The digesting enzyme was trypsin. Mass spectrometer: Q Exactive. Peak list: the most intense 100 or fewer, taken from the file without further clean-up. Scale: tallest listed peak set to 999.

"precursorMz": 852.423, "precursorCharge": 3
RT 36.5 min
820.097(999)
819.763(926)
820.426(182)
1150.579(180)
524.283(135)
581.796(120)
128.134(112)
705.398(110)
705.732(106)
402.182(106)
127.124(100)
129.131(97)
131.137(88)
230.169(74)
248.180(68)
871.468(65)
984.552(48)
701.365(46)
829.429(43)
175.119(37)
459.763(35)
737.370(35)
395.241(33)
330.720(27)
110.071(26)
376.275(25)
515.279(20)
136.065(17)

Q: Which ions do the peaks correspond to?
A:
- 175.119: y(1)
- 330.720: y(3)++
- 395.241: y(4)++
- 459.763: y(5)++
- 524.283: y(6)++
- 581.796: y(7)++
- 701.365: b(4)
- 871.468: b(6)
- 984.552: b(7)
- 515.279: y(6)-H2O++
- 737.370: y(10)-H3PO4++
- 829.429: y(12)-H3PO4++
- 819.763: parent-H3PO4+++
- 230.169: whole tag
- 127.124: tag reporter
- 128.134: tag reporter
- 129.131: tag reporter
- 131.137: tag reporter
- 820.097: parent-H3PO4+++ isotope
- 820.426: parent-H3PO4+++ 2nd isotope

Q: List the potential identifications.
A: [+42.0106]-ADDK[+229.1629]VAILT[+79.9663]DDEEEQK[+229.1629]R
Posterior probability: 99%

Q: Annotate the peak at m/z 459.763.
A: m/z 459.763 corresponds to y(5)++, i.e. the last 5 residues (EEQKR), charge 2+.

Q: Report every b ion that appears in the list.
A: b4, b6 and b7.